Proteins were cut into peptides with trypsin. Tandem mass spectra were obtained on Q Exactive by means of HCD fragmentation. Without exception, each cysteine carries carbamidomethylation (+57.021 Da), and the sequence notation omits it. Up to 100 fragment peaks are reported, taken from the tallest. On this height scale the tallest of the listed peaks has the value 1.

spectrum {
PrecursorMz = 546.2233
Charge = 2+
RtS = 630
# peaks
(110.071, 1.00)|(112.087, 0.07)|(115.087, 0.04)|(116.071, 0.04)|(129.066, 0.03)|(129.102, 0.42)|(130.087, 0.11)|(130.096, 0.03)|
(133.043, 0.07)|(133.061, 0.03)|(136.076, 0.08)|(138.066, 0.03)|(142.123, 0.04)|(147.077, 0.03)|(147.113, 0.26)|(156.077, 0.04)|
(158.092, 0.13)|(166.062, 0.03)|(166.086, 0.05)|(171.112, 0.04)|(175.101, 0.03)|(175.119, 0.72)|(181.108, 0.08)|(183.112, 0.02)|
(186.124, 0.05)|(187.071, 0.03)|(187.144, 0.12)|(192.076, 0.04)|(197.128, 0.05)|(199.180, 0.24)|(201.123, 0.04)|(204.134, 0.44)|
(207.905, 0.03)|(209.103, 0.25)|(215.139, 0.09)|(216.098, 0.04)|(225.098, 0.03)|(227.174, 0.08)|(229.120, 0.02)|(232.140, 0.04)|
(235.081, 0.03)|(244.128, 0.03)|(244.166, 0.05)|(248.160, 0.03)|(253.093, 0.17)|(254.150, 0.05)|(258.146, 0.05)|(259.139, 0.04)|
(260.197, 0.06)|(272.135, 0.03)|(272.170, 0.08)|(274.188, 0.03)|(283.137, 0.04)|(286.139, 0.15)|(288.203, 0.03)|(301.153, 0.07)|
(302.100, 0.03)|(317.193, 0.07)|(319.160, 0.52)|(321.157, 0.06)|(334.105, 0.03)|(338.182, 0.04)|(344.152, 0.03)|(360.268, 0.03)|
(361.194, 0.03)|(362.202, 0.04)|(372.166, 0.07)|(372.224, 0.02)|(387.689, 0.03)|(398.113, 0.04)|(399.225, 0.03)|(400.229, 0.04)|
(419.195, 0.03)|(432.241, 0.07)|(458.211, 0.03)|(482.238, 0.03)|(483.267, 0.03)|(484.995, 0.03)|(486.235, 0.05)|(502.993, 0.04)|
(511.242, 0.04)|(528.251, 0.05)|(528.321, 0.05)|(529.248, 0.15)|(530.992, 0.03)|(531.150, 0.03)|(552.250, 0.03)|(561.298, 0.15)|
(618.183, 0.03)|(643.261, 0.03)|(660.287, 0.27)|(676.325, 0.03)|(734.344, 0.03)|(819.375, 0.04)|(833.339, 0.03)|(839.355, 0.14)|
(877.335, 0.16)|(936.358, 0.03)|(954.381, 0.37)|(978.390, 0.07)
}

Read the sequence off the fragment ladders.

Charge 2+ and m/z 546.2233 put the neutral mass of the precursor at 1090.432 Da.

y ladder, starting at 19.018 for water plus a proton, read from the C-terminus:
y1 175.119: +156.101 = R
y(n) 561.298: +386.179 = a gap of unknown composition
y(n) 676.325: +115.027 = D
y(n) 839.355: +163.030 = M(+31.99)
y(n) 954.381: +115.026 = D
Interval from the last y ion to the full peptide (MH+): 137.06 = H

In the b series, reading runs from the N-terminus and begins at a proton (1.007):
b2 253.093: +252.086 = a gap, perhaps D + H
b4 531.150: +278.057 = a gap, perhaps M + M(+15.99)
b5 618.183: +87.033 = S

From b 618.183, y 175.119 and the neutral mass: 299.14 = a gap, perhaps L/I + W

What the steps support is HDM[Dioxidation]DS[gap 299.14]R; they leave the rest open.

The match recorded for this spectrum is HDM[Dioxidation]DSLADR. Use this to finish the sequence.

LAD weighs 299.148, for the gap of 299.14.
The peptide's calculated mass is 1090.435 Da.

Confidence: 0.90
Assigned peaks: y1 at 175.119; y5 at 561.298; y6 at 676.325; y7 at 839.355; y8 at 954.381; b2 at 253.093; b4 at 531.150; b5 at 618.183; y1-NH3 at 158.092; y2-H2O at 272.135; y3-NH3 at 344.152; b2-H2O at 235.081; b3-H2O at 398.113; a2 at 225.098; immonium H at 110.071; immonium R-NH3 at 112.087